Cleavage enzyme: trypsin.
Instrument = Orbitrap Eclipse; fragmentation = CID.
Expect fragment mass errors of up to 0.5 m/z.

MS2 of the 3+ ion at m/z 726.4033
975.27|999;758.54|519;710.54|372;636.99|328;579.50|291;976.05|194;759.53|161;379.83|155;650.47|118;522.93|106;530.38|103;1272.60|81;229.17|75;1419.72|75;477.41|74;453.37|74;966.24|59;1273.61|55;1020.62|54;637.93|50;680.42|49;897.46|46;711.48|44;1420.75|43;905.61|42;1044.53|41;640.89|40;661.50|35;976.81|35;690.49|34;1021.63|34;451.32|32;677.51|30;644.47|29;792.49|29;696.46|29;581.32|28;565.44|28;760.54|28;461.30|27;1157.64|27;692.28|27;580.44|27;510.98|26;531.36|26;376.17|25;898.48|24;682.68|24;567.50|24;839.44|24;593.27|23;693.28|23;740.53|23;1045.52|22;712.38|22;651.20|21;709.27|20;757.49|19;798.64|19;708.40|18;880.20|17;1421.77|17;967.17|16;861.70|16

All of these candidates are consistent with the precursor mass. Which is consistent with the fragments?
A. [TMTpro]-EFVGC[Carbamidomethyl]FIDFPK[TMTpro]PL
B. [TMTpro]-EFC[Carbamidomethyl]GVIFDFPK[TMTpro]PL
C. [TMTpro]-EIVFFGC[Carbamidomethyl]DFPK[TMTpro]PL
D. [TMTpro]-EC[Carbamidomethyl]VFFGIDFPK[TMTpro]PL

Answer: A, [TMTpro]-EFVGC[Carbamidomethyl]FIDFPK[TMTpro]PL.

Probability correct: 0.99
Peaks accounted for:
229.17	y2
379.83	y4(2+)
453.37	y5(2+)
510.98	y6(2+)
522.93	b6(2+)
567.50	y7(2+)
579.50	b7(2+)
581.32	b2
636.99	b8(2+)
640.89	y8(2+)
644.47	y3-NH3
661.50	y3
680.42	b3
710.54	b9(2+)
758.54	y4
759.53	y4 13C
897.46	b5
898.48	b5 13C
905.61	y5
975.27	b11(2+)
1020.62	y6
1021.63	y6 13C
1044.53	b6
1045.52	b6 13C
1157.64	b7
1272.60	b8
1273.61	b8 13C
1419.72	b9
1420.75	b9 13C